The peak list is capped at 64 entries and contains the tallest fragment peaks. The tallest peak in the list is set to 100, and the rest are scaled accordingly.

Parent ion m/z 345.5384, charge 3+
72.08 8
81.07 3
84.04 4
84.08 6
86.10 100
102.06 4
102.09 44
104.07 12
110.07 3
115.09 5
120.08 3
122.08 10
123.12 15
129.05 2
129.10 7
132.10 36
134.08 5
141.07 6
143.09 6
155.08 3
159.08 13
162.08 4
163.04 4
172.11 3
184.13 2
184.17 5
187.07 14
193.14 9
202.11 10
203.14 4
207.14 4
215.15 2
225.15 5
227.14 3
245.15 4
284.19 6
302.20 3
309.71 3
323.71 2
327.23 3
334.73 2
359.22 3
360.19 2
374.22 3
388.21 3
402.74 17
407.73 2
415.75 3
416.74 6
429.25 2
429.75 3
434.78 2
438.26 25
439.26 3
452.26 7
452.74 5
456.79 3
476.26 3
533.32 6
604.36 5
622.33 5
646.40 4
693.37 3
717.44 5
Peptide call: GELKHGPLAL
Confidence: 0.99
Share of listed intensity explained: 40%; Observed mass: 1033.593 Da; Stretches of unproven order: G1-E2, L3-G6
Peak annotations:
84.04  imm. E-H2O
84.08  imm. K-NH3
86.10  imm. L/I
102.06  imm. E
110.07  imm. H
132.10  y1
159.08  a2
187.07  b2
203.14  y2
360.19  b7++
407.73  b8-H2O++
416.74  b8++
452.26  b9++
622.33  b6

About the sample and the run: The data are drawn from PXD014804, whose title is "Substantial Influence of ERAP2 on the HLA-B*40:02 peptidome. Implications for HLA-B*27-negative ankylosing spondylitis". Species sampled: Homo sapiens. Sample details: strain: HMy2.C1R transfected with HLA-B*40:02; material: B lymphoblastoid cells; extract: HLA class I-bound peptides (W6/32 immunoaffinity, acid elution). Which protease was used? None; the peptides were measured undigested. Instrument and fragmentation method: Q Exactive, HCD.